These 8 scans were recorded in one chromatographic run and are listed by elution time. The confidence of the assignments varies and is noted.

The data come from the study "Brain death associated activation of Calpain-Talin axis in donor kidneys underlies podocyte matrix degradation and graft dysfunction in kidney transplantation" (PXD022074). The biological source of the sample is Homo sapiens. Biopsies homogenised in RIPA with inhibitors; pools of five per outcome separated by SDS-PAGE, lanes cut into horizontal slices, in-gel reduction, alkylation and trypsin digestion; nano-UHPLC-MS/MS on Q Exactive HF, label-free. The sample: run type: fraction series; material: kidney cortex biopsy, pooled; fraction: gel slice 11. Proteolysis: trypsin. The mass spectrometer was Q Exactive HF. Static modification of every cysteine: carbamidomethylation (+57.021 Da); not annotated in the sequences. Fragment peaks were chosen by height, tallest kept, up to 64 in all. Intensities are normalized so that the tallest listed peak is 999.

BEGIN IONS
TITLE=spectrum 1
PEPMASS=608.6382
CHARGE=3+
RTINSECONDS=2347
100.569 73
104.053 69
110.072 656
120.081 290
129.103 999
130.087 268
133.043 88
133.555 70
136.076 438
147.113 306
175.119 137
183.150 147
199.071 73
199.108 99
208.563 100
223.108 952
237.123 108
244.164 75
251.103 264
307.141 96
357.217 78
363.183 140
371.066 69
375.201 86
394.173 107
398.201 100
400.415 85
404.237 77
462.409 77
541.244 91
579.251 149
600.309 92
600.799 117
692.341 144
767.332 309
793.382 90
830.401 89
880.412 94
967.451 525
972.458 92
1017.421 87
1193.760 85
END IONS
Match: KVESIIHSYPEFSCK (secure, 99%)
Calculated monoisotopic mass: 1822.8924 Da
Species: Homo sapiens
Measured neutral mass: 1822.893 Da
Assigned peaks: y1 +K (147.113), y2 +C (307.141), y3 +S (394.173), y4 +F (541.244), y6 +PE (767.332), y8 +SY (1017.421), b3 +KVE (357.217), b7(2+) (404.237), y1-H2O (129.103), y1-NH3 (130.087), b14-H2O(2+) (830.401), Imm-H (110.072), Imm-F (120.081), Imm-C(cam) (133.043), Imm-Y (136.076)

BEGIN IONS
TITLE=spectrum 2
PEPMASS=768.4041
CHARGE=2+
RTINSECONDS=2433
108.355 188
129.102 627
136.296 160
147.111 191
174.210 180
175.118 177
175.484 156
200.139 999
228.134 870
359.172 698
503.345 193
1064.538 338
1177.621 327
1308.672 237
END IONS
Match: NLMIETTEDTIKK (probable, 90%)
Calculated monoisotopic mass: 1534.7913 Da
Species: Homo sapiens
Measured neutral mass: 1534.794 Da
Assigned peaks: y1 +K (147.111), y9 (1064.538), y10 +I (1177.621), y11 +M (1308.672), b2 +NL (228.134), b3 +M (359.172), y1-H2O (129.102), a2 (200.139)

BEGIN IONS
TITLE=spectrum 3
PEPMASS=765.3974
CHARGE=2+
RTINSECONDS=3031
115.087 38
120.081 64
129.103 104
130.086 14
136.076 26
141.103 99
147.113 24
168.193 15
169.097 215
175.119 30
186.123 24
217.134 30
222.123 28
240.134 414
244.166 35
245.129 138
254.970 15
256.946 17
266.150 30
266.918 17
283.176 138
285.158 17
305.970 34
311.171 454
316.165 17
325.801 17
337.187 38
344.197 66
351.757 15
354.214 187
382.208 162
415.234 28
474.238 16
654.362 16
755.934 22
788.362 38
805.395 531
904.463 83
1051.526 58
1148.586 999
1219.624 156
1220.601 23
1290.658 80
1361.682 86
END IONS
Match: APAAAPFVPFSGGGQR (secure, 99%)
Calculated monoisotopic mass: 1528.7787 Da
Species: Homo sapiens
Measured neutral mass: 1528.780 Da
Assigned peaks: y1 +R (175.119), y5 (474.238), y8 +PFS (805.395), y9 +V (904.463), y10 +F (1051.526), y11 +P (1148.586), y12 +A (1219.624), y13 +A (1290.658), b2 +AP (169.097), b3 +A (240.134), b4 +A (311.171), b5 +A (382.208), y8-NH3 (788.362), b3-H2O (222.123), a2 (141.103), a4 (283.176), a5 (354.214), int(PF-CO) (217.134), int(PF) (245.129), int(APF) (316.165), int(PFV) (344.197), int(APFV) (415.234), Imm-F (120.081)

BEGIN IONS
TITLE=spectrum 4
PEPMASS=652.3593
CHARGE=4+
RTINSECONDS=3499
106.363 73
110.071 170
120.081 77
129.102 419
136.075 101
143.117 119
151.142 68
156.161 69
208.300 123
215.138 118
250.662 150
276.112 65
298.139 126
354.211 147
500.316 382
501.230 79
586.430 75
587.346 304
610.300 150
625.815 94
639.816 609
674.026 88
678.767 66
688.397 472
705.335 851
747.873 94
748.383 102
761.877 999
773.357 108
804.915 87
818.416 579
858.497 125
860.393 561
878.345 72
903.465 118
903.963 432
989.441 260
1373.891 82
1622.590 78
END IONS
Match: LARDEGWLAEHMLILGITSPAGKK (probable, 90%)
Calculated monoisotopic mass: 2605.4050 Da
Species: Homo sapiens
Measured neutral mass: 2605.408 Da
Assigned peaks: y5 (500.316), y5(2+) (250.662), y6 +S (587.346), y7 +T (688.397), y9 +GI (858.497), b11(2+) (639.816), b12(2+) +M (705.335), b13(2+) +L (761.877), b14(2+) +I (818.416), b16(2+) +LG (903.465), b18(3+) +IT (674.026), y1-H2O (129.102), int(IT) (215.138), int(PAGK) (354.211), Imm-H (110.071)

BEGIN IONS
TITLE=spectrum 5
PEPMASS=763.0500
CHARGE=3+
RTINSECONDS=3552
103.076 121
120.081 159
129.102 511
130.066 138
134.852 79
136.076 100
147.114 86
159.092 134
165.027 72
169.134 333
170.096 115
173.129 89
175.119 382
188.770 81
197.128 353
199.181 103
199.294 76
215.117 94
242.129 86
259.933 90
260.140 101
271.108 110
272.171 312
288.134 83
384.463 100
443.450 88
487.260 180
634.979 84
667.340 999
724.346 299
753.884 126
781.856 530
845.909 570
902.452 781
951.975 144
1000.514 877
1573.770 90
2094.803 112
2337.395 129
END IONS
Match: WTPVIKDVMEDAVEDRLDR (probable, 90%)
Calculated monoisotopic mass: 2286.1314 Da
Species: Homo sapiens
Measured neutral mass: 2286.128 Da
Assigned peaks: y1 +R (175.119), y7 (902.452), y8(2+) +A (487.260), y12(2+) (724.346), y13(2+) +D (781.856), y14(2+) +K (845.909), y16(2+) +VI (951.975), y17(2+) +P (1000.514), y17(3+) (667.340), b2 +WT (288.134), a2 (260.140), int(PV-CO) (169.134), int(PV) (197.128), Imm-W (159.092)

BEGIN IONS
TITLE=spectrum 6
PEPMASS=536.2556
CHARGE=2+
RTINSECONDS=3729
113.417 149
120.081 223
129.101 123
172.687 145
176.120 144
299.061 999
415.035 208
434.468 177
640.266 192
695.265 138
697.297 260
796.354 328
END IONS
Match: KMM(+15.99)EIM(+15.99)TR (outside chance, 25%); KM(+15.99)M(+15.99)EIMTR (outside chance, 20%); KM(+15.99)MEIM(+15.99)TR (outside chance, 15%)
The site of the modification is ambiguous.
Measured neutral mass: 1070.497 Da
Assigned peaks for the first candidate: b6 (796.354)

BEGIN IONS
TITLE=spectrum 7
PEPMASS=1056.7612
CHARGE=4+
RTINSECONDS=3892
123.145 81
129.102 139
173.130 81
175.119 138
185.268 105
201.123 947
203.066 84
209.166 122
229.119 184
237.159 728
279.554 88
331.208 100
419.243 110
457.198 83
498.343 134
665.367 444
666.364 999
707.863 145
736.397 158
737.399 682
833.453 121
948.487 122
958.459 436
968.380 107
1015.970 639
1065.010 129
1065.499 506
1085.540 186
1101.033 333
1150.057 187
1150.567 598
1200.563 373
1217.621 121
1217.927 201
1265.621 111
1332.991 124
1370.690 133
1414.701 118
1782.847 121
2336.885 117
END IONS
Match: DIDSGSPAEEAGLKNNDLVVAVNGESVETLDHDSVVEMIR (probable, 90%)
Calculated monoisotopic mass: 4223.0176 Da
Measured neutral mass: 4223.016 Da
Assigned peaks: y1 +R (175.119), y3 +MI (419.243), y7 (833.453), y8 +D (948.487), y9 +H (1085.540), y10 +D (1200.563), y12 +TL (1414.701), y12(2+) (707.863), y17(2+) (958.459), y19(2+) +VN (1065.010), y21(2+) +VA (1150.057), y25(2+) (1370.690), b2 +DI (229.119), a2 (201.123)

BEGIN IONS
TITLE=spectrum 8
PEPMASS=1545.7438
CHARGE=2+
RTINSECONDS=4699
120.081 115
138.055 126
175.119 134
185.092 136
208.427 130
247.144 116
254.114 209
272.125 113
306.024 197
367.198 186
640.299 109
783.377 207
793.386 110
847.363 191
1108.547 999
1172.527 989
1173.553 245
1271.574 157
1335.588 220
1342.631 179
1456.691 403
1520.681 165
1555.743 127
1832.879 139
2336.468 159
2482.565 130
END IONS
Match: FVPSSLSWYGAYLVNAYPLDM(+15.99)SQYFR (uncertain, 60%)
Measured neutral mass: 3089.473 Da
Assigned peaks: y1 +R (175.119), y6 (847.363), y9 +PLD (1172.527), y10 +Y (1335.588), y12 +NA (1520.681), b2 +FV (247.144), y6-CH4SO (783.377), y11-CH4SO (1342.631), y13-CH4SO (1555.743), int(PSS-H2O) (254.114), int(PSS) (272.125), Imm-F (120.081)